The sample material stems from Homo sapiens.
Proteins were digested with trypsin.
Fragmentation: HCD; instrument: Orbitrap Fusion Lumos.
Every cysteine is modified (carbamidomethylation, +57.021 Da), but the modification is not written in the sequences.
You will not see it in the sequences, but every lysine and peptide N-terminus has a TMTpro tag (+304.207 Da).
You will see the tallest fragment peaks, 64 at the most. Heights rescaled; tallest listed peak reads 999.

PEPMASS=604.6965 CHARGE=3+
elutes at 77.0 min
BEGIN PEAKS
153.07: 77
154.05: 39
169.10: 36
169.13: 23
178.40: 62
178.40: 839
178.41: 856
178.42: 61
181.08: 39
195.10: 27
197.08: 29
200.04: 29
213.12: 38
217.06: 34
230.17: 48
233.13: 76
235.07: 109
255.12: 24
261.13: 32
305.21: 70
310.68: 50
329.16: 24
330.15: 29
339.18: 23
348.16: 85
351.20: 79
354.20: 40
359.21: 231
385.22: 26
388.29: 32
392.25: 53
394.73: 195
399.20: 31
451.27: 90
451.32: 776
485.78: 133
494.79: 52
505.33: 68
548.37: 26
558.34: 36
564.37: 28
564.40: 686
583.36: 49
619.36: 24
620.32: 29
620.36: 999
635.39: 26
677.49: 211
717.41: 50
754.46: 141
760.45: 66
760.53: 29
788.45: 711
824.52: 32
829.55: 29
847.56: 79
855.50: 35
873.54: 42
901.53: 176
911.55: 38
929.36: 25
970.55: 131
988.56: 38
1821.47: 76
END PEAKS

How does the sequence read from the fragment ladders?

With a charge of 3+, the precursor at m/z 604.6965 amounts to 1811.068 Da as a neutral molecule.

Beginning at water plus a proton (19.018), read the y ions from the C-terminus:
y1 451.32: +432.30 = K(+304.21)
y2 564.40: +113.08 = L/I
y3 677.49: +113.09 = L/I
y4 824.52: +147.03 = M(+15.99)
y5 911.55: +87.03 = S
Mass difference, last y ion to MH+: 900.52 = residues not identified by this step

b series | from N-terminus | start H+ (1.007):
b1 392.25: +391.24 = S with the terminal +304.21
b2 505.33: +113.08 = L/I
b3 620.36: +115.03 = D
b4 717.41: +97.05 = P
b5 788.45: +71.04 = A
b6 901.53: +113.08 = L/I
b7 988.56: +87.03 = S

SIDPALSM[Oxidation]LIK is the matched peptide, and its calculated mass is 1811.072 Da. Note that the steps do not separate L from I.

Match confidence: very high, 99%
Ions assigned: b3 = 620.36; y1 = 451.32; b5 = 788.45; y2 = 564.40; y3 = 677.49; b6 = 901.53; b7-H2O = 970.55; int SM[Oxidation] = 235.07; int LSM[Oxidation] = 348.16; y5-CH4SO = 847.56; int M[Oxidation]L-CO = 233.13; cleaved tag = 305.21; b2 = 505.33; a5 = 760.45; b1 = 392.25; b4 = 717.41; prec-CH4SO 3+ = 583.36; a6 = 873.54; b7 = 988.56; y5 = 911.55; int PA = 169.10; int SM[Oxidation]-H2O = 217.06; y4 = 824.52; int M[Oxidation]L = 261.13; int LSM[Oxidation]-H2O = 330.15; y4-CH4SO = 760.53